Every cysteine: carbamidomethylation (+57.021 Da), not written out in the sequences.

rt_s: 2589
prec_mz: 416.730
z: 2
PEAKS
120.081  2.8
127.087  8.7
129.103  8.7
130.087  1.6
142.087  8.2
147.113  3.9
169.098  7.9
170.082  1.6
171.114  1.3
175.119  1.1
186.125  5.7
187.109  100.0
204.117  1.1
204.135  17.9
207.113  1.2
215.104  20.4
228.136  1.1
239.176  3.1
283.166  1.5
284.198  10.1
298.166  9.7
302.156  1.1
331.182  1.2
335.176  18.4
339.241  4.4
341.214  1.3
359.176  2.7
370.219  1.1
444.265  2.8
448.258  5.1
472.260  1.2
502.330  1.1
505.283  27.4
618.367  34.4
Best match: DVLGLMGK (highly likely, 90%)
PTMs: none | Chemical formula: C36H65N9O11S | Calculated mass: 831.4524 Da | Explained intensity: 81% | Species: Homo sapiens | Precursor neutral mass: 831.445 Da | Order taken from the database: D1-V2
Interpreted peaks:
  129.103 y1-H2O+
  130.087 y1-NH3+
  147.113 y1+
  171.114 internal-LG
  186.125 y2-H2O+
  187.109 a2+
  204.135 y2+
  215.104 b2+
  284.198 internal-LGL
  302.156 internal-GLM
  335.176 y3+
  359.176 internal-GLMG
  448.258 y4+
  505.283 y5+
  618.367 y6+

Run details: Sample organism: Homo sapiens. Proteins were proteolysed with trypsin. The peptide ions were fragmented by HCD.